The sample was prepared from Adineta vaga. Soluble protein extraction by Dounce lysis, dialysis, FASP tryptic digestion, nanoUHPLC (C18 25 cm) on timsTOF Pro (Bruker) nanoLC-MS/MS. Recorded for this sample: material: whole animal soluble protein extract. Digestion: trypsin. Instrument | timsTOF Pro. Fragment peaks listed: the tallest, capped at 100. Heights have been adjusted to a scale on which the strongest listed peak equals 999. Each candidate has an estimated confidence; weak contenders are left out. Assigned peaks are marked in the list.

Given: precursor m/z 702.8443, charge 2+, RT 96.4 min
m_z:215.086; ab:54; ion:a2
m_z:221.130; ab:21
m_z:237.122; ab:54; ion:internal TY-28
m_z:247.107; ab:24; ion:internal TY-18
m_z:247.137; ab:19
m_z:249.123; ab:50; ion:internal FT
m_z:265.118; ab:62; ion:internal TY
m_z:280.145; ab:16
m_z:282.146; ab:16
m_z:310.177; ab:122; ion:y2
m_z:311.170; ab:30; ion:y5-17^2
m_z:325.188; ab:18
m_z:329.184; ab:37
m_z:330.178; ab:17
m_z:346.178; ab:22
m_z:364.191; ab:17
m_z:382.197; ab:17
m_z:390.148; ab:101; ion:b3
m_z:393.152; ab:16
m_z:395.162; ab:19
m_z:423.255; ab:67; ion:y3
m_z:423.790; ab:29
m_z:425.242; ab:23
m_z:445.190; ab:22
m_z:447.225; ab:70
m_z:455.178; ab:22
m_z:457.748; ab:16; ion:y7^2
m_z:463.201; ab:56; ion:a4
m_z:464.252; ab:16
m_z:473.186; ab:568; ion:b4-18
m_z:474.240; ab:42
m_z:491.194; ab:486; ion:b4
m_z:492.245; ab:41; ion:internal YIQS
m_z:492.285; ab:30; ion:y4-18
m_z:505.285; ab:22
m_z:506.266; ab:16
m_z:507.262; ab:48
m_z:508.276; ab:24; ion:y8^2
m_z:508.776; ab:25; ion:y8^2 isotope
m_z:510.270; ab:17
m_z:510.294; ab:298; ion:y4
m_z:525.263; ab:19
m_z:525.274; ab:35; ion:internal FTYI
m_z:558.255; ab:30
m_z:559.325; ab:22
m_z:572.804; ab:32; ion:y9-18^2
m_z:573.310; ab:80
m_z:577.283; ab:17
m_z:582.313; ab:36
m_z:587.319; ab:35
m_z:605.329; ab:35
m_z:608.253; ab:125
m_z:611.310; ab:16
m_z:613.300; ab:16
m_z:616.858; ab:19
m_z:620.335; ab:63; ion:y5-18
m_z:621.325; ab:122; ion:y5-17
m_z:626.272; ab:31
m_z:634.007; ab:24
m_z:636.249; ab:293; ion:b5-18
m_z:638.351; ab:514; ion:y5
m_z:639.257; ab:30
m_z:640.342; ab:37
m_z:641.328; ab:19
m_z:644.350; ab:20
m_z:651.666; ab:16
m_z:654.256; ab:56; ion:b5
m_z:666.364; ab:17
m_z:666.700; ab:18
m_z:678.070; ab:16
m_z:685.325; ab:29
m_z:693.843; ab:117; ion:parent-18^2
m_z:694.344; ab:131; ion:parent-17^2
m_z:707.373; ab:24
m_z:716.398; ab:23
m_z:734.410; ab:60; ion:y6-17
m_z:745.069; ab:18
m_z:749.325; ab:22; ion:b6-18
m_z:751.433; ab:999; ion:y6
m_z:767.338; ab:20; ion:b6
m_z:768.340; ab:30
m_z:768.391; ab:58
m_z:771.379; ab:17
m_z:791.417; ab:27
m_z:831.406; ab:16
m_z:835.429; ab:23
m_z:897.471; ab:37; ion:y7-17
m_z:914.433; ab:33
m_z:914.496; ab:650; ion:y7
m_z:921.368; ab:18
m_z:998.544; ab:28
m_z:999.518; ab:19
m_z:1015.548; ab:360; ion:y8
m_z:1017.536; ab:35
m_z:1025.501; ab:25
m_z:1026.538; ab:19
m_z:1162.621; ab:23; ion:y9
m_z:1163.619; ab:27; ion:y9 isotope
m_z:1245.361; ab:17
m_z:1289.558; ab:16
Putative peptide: C[+39.9949]VFTYIQSLYK
Estimated probability: 75%
Alternatives: -
Measured neutral mass: 1403.674 Da